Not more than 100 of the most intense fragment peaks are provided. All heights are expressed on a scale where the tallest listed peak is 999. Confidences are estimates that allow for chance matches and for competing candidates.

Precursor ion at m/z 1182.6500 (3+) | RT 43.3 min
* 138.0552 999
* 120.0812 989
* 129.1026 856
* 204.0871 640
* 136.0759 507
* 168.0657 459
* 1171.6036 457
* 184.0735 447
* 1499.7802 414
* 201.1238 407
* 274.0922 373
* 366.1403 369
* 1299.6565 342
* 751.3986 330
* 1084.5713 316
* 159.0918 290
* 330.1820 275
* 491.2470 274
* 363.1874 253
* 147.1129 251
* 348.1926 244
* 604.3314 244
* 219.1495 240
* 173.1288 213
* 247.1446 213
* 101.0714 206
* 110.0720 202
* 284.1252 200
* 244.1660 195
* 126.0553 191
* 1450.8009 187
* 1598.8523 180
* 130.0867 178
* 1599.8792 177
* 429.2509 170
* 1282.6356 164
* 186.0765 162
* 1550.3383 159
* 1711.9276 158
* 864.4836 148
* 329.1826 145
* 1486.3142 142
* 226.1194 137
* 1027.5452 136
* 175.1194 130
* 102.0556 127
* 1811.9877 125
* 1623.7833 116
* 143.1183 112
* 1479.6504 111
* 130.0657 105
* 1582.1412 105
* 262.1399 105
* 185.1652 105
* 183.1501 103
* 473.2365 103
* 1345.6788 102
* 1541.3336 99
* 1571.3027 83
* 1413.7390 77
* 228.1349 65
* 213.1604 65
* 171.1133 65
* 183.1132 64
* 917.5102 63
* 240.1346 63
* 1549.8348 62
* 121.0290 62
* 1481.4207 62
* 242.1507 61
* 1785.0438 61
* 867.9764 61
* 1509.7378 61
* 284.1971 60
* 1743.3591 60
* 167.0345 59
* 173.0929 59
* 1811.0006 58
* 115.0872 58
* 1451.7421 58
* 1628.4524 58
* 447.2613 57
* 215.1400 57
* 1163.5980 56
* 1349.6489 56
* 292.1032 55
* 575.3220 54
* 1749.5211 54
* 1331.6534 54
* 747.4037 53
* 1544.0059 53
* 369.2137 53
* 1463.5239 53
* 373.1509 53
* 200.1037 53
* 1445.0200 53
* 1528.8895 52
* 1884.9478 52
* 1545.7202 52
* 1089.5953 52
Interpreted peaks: 120.0812 = immonium F | 129.1026 = y1-H2O | 136.0759 = immonium Y | 1171.6036 = y10 | 1499.7802 = y13 | 201.1238 = internal VT | 1299.6565 = y11 | 751.3986 = y6 | 1084.5713 = y9 | 330.1820 = b3-H2O | 491.2470 = y4 | 363.1874 = y3 | 147.1129 = y1 | 348.1926 = b3 | 604.3314 = y5 | 219.1495 = a2 | 173.1288 = internal VT-CO | 247.1446 = b2 | 101.0714 = immonium Q | 1598.8523 = y14 | 130.0867 = y1-NH3 | 429.2509 = b4-H2O | 1282.6356 = y11-NH3 | 1550.3383 = y28 2+ isotope | 1711.9276 = y15 | 864.4836 = y7 | 329.1826 = internal TVQ | 1027.5452 = y8 | 102.0556 = immonium E | 262.1399 = y2 | 185.1652 = internal VL-CO | 473.2365 = y4-H2O | 1541.3336 = y28-NH3 2+ | 228.1349 = internal VQ | 213.1604 = internal VL | 183.1132 = internal VT-H2O | 917.5102 = b17 2+ | 1549.8348 = y28 2+ | 242.1507 = internal LQ | 867.9764 = b16 2+ | 173.0929 = y3-H2O 2+ | 1811.0006 = y16 | 447.2613 = b4 | 575.3220 = b5 | 747.4037 = b7 | 200.1037 = internal QA
Rank 1: FVTVQATFGTQVVEKVVLVSLQSGYLFIQTDK picked at isotope +1
Match probability: 0.75
Lower-ranked matches: FVTVQATFGTQ(+0.98)VVEKVVLVSLQSGYLFIQTDK (confidence 0.10)
The extra dalton could be deamidation or an isotope peak.
Protein: Complement C3 (C3, P01024); Protein's organism: Homo sapiens; Measured neutral mass: 3544.928 Da (M+1 peak)

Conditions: Species: Homo sapiens. Conditions of this sample: material: blood plasma; clinical group: obesity; extract: undepleted plasma digest. Cleavage enzyme: trypsin. Method used for fragmentation: HCD.